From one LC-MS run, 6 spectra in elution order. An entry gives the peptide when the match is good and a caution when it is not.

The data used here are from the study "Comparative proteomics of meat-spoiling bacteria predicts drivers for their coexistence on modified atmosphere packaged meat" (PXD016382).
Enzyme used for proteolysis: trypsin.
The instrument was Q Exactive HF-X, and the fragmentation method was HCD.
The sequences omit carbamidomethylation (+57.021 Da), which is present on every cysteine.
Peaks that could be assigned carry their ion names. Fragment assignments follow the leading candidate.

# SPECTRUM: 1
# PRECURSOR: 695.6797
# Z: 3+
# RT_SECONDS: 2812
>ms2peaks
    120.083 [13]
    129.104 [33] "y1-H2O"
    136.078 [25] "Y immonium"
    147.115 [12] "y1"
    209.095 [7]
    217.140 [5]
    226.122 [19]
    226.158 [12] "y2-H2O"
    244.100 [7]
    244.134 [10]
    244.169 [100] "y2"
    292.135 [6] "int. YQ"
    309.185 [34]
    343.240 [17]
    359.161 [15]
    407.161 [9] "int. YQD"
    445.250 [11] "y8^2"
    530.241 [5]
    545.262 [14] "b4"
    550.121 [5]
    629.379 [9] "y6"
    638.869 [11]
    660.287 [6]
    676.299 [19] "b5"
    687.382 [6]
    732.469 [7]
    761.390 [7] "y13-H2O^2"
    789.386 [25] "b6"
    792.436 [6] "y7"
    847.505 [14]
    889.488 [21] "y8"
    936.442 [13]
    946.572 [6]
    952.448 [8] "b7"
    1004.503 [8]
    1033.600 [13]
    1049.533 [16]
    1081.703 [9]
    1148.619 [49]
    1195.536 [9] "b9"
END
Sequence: REMQMIYQDPYASLNPK as its M+1 isotope
ID confidence: 0.99
Theoretical neutral mass: 2082.9867 Da

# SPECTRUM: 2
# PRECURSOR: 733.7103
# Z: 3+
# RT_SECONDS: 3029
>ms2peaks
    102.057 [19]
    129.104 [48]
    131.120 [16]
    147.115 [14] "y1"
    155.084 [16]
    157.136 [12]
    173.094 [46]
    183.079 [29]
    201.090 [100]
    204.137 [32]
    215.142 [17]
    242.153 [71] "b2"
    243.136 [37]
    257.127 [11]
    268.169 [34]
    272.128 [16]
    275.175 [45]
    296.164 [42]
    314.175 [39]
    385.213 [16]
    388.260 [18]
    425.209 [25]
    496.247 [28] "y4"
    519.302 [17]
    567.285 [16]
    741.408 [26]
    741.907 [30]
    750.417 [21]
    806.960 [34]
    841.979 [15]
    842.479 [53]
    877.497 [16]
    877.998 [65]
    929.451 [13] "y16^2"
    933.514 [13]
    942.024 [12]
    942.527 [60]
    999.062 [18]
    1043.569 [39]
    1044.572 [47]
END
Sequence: LQVPLKVDSNYGDSWYDAK as its M+1 isotope
ID confidence: 0.40
Could also be: something else, 0.60

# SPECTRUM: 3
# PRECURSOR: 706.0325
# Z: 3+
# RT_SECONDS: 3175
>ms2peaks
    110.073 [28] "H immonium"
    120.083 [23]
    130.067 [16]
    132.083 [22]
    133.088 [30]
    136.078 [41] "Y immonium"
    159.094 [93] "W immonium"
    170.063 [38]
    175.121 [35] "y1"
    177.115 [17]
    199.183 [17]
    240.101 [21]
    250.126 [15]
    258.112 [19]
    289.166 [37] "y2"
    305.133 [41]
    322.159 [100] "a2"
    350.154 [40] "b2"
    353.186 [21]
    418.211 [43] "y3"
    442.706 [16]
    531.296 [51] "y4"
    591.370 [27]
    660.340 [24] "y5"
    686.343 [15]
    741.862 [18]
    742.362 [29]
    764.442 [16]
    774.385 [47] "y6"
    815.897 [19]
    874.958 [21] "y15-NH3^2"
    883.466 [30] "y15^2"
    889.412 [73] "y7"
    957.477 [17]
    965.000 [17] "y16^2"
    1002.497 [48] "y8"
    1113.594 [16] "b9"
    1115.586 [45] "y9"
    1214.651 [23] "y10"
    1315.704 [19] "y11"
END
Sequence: WYLAEHTVLLDNEIENR as its M+1 isotope
ID confidence: 0.99
Theoretical neutral mass: 2114.0433 Da

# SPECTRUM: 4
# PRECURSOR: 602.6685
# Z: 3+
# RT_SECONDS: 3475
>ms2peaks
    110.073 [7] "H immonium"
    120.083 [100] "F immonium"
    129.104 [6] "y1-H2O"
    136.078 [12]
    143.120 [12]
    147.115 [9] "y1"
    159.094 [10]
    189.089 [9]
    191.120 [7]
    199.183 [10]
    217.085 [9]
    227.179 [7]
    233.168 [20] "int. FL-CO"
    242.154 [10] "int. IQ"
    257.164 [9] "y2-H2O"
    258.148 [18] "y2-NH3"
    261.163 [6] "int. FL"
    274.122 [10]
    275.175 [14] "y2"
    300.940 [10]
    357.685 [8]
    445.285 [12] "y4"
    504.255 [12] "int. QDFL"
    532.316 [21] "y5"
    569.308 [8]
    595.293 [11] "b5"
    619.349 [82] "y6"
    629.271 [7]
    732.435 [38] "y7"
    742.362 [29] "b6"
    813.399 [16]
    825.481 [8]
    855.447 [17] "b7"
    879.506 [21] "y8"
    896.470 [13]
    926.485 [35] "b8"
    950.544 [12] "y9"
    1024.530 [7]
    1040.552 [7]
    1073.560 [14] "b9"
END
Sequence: ITHQDFLAFLSSGIQK as its M+1 isotope
ID confidence: 0.99
Theoretical neutral mass: 1803.9519 Da

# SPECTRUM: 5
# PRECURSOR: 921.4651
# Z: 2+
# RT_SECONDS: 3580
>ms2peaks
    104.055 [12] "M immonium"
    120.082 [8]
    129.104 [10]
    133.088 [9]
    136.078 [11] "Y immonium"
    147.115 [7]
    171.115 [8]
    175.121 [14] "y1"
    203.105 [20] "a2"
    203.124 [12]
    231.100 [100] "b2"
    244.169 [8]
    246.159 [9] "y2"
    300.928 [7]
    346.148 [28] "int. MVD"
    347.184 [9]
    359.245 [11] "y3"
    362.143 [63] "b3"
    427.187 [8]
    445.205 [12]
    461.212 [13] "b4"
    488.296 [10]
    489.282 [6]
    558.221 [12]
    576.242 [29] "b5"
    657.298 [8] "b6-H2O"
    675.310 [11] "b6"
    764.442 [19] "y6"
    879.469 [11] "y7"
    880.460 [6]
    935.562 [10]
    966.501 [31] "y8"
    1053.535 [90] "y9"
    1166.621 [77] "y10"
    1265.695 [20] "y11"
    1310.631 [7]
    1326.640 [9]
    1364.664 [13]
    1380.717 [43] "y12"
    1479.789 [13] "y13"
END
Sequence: TEMVDVLSSDYIELAR as its M+1 isotope
ID confidence: 0.99
Theoretical neutral mass: 1839.8924 Da; Protein: ABC transporter permease (CKN69_08175, A0A2R7ZZY5); Residues: 197-212

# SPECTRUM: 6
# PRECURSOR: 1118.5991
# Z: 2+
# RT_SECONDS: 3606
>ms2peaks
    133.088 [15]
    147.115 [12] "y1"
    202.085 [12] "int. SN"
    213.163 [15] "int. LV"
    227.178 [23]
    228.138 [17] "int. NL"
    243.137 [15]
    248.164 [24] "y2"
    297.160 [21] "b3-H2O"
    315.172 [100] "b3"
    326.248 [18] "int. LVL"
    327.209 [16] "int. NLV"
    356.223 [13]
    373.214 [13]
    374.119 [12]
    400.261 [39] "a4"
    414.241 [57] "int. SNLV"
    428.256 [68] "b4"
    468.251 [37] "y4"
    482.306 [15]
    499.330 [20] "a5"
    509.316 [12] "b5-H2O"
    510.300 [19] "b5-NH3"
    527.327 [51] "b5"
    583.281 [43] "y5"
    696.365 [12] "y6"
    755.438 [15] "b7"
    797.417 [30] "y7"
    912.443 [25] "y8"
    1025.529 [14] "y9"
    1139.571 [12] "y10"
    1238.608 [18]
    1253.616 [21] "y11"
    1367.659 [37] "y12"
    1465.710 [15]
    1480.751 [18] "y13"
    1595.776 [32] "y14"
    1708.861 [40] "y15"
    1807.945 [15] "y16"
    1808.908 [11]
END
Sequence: ISNLVLDLNNNLDTIDGYTK as its M+1 isotope
ID confidence: 0.99
Theoretical neutral mass: 2234.1430 Da